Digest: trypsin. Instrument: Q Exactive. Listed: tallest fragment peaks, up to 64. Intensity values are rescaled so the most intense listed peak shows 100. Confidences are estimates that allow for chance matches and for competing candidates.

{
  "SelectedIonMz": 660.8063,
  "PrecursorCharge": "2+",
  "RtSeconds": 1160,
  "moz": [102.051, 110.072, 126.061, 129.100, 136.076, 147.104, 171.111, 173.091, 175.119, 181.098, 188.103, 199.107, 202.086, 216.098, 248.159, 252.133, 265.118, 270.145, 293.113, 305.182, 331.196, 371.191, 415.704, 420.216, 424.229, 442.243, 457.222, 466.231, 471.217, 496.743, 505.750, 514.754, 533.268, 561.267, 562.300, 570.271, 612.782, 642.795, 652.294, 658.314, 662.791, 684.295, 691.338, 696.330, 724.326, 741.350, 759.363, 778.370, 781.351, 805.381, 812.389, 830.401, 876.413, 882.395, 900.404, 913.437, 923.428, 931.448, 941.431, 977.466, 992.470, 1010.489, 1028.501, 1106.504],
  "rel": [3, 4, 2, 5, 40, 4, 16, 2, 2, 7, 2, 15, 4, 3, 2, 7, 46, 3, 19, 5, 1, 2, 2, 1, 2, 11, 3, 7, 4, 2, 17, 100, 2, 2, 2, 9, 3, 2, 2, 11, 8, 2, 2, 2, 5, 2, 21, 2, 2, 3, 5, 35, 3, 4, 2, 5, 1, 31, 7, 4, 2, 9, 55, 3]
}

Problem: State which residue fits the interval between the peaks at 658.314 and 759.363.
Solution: Gap 101.049: threonine (T), residue mass 101.048.

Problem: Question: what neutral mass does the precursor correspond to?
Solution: 1319.598 Da, found by subtracting 1.00728 from the m/z and multiplying the difference by 2.

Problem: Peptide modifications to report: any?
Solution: No, there is none to report.

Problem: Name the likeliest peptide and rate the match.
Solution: YEPTATSEHGTK - 0.99

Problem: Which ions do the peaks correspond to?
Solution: [(514.754, "y10++"), (1028.501, "y10+"), (265.118, "a2+"), (136.076, "imm(Y)"), (830.401, "y8+"), (931.448, "y9+"), (759.363, "y7+"), (293.113, "b2+"), (505.750, "y10-H2O++"), (171.111, "int(PT-CO)"), (199.107, "int(PT)"), (658.314, "y6+"), (442.243, "y4+"), (570.271, "y11-H2O++"), (1010.489, "y10-H2O+"), (466.231, "y9++"), (181.098, "int(PT-H2O)"), (252.133, "int(PTA-H2O)"), (305.182, "y3+"), (913.437, "y9-H2O+"), (812.389, "y8-H2O+"), (110.072, "imm(H)"), (270.145, "int(PTA)"), (457.222, "y9-H2O++"), (741.350, "y7-H2O+"), (424.229, "y4-H2O+"), (371.191, "int(PTAT)"), (248.159, "y2+"), (652.294, "p-NH3++"), (415.704, "y8++"), (173.091, "int(TA)")]

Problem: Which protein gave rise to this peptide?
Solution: Sodium/potassium-transporting ATPase subunit alpha-1 (ATP1A1, P09572), residues 10 to 21.

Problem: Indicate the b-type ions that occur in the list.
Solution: b2.

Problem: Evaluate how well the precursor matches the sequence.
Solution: We calculate m/z 660.8070, so the error is -1.0 ppm.

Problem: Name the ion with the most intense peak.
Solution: m/z 514.754 is identified as y10++, representing the last 10 residues (PTATSEHGTK), charge 2+.